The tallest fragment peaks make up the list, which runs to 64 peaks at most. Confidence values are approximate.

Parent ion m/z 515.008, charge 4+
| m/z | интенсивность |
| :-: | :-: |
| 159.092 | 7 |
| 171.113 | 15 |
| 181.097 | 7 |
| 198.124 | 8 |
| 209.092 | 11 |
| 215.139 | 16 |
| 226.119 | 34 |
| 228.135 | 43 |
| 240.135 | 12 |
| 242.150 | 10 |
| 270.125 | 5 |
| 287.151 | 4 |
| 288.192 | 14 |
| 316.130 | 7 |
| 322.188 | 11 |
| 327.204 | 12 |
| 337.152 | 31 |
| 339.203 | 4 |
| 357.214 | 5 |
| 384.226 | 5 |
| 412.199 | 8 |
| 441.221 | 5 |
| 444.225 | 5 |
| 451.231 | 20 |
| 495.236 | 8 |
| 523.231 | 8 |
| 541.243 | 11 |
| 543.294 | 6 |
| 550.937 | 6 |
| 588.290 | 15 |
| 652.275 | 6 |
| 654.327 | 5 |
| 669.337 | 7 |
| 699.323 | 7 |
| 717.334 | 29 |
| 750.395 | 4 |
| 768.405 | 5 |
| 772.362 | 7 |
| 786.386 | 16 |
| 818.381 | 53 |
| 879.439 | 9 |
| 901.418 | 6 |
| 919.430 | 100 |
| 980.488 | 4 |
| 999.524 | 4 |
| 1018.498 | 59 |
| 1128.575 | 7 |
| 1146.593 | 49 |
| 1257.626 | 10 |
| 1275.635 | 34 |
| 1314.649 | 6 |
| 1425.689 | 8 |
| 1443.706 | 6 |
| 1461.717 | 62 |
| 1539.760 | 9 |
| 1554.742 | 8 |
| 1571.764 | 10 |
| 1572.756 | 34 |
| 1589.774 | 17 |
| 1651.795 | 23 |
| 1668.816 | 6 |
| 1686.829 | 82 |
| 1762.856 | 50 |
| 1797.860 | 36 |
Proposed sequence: AGIEPQWEKVTTEHERF (99%)
Monoisotopic mass: 2056.0014 Da | Backbone bonds with an ion: 13 of 16 | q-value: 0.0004 | Organism: Caenorhabditis elegans | Peptide ends: one end was not made by the enzyme | Residues the ladder does not order: A1-I3, R16-F17
Annotation: 322.188 [y2 +RF], 451.231 [y3 +E], 226.119 [y3^2], 588.290 [y4 +H], 717.334 [y5 +E], 818.381 [y6 +T], 919.430 [y7 +T], 1018.498 [y8 +V], 1146.593 [y9 +K], 1275.635 [y10 +E], 1461.717 [y11 +W], 1589.774 [y12 +Q], 1686.829 [y13 +P], 242.150 [b3 +AGI], 699.323 [y5-18], 901.418 [y7-18], 1128.575 [y9-18], 1257.626 [y10-18], 1443.706 [y11-18], 1571.764 [y12-18], 1572.756 [y12-17], 786.386 [y12-18^2], 1668.816 [y13-18], 1797.860 [y14-18], 171.113 [int. GI], 316.130 [int. WE], 339.203 [int. EKV-18], 357.214 [int. EKV], 412.199 [int. PQW], 444.225 [int. WEK], 541.243 [int. EPQW], 543.294 [int. WEKV], 669.337 [int. PQWEK], 768.405 [int. PQWEKV], 159.092 [imm. W]

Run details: This one is from Caenorhabditis elegans. Sample conditions: strain: syp-4::ha(ie29); gfp::cosa-1(meIs8); genotype: HA-tagged SYP-4, GFP-tagged COSA-1; material: meiotic nuclei from germline; time: young adult (48 hours after L1); medium: peptone-enriched nematode growth medium with E. coli OP50; treatment: bait: anti-HA antibody (SYP-4::HA); extract: anti-HA immunoprecipitation, in-gel digestion. Proteolytic enzyme: chymotrypsin.